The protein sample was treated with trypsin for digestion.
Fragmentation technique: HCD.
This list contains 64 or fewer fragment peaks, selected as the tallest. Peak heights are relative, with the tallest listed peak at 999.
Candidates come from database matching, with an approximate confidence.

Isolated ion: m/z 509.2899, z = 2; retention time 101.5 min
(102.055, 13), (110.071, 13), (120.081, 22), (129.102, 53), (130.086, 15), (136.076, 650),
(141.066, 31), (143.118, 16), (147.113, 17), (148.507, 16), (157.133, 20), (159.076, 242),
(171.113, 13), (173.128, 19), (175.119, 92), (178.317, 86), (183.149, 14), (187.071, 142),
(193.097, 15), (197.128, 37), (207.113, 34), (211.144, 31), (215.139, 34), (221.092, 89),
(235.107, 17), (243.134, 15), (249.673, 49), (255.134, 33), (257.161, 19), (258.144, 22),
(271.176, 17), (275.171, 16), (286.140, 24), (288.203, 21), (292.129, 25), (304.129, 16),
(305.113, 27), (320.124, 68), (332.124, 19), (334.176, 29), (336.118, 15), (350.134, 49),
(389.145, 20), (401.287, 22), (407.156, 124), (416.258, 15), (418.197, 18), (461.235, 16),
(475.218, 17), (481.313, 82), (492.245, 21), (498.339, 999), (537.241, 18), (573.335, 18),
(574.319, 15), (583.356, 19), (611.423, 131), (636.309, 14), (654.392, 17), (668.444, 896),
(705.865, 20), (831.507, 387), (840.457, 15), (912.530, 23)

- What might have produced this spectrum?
  DAYGLPLLR (almost certain, 99%)

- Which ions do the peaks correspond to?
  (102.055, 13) [?], (110.071, 13) [?], (120.081, 22) [?], (129.102, 53) [?], (130.086, 15) [?], (136.076, 650) [imm. Y],
(141.066, 31) [?], (143.118, 16) [int. GL-CO], (147.113, 17) [?], (148.507, 16) [?], (157.133, 20) [?], (159.076, 242) [a2],
(171.113, 13) [int. GL], (173.128, 19) [?], (175.119, 92) [y1], (178.317, 86) [?], (183.149, 14) [int. LP-CO], (187.071, 142) [b2],
(193.097, 15) [int. YG-CO], (197.128, 37) [?], (207.113, 34) [int. AY-CO], (211.144, 31) [int. LP], (215.139, 34) [?], (221.092, 89) [int. YG],
(235.107, 17) [int. AY], (243.134, 15) [?], (249.673, 49) [y4++], (255.134, 33) [?], (257.161, 19) [?], (258.144, 22) [?],
(271.176, 17) [y2-NH3], (275.171, 16) [?], (286.140, 24) [?], (288.203, 21) [y2], (292.129, 25) [int. AYG], (304.129, 16) [?],
(305.113, 27) [?], (320.124, 68) [?], (332.124, 19) [b3-H2O], (334.176, 29) [int. YGL], (336.118, 15) [?], (350.134, 49) [b3],
(389.145, 20) [b4-H2O], (401.287, 22) [y3], (407.156, 124) [b4], (416.258, 15) [y7++], (418.197, 18) [?], (461.235, 16) [?],
(475.218, 17) [?], (481.313, 82) [y4-NH3], (492.245, 21) [?], (498.339, 999) [y4], (537.241, 18) [?], (573.335, 18) [?],
(574.319, 15) [?], (583.356, 19) [?], (611.423, 131) [y5], (636.309, 14) [?], (654.392, 17) [?], (668.444, 896) [y6],
(705.865, 20) [?], (831.507, 387) [y7], (840.457, 15) [?], (912.530, 23) [?]